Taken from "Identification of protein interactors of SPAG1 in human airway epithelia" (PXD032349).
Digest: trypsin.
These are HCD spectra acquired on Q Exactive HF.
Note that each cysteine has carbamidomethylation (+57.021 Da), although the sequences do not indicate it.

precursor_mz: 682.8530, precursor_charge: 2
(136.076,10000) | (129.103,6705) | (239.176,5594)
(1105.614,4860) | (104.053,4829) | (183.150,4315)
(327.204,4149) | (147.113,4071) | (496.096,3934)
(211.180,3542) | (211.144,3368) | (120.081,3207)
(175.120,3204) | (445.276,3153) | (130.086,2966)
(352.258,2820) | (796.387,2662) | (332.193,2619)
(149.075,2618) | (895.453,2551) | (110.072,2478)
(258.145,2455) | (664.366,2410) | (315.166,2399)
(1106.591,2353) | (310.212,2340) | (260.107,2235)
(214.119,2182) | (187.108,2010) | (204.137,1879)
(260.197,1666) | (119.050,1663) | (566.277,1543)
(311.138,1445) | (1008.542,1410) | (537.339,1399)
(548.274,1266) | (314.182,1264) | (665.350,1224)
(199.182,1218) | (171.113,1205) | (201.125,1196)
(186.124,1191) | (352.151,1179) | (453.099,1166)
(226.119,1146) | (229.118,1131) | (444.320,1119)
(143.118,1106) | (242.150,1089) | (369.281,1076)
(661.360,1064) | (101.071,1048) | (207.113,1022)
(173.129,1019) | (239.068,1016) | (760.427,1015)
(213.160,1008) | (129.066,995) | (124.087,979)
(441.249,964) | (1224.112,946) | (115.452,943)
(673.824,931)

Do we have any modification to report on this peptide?
Negative.

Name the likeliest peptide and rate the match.
MQPLVMVSSGSTK, strong, 90%

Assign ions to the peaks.
129.10 [y1-H2O] | 104.05 [imm. M] | 147.11 [y1] | 130.09 [y1-NH3] | 796.39 [y8] | 895.45 [y9] | 310.21 [internal-PLV] | 260.11 [b2] | 566.28 [y6] | 1008.54 [y10] | 548.27 [y6-H2O] | 665.35 [y7] | 101.07 [imm. Q]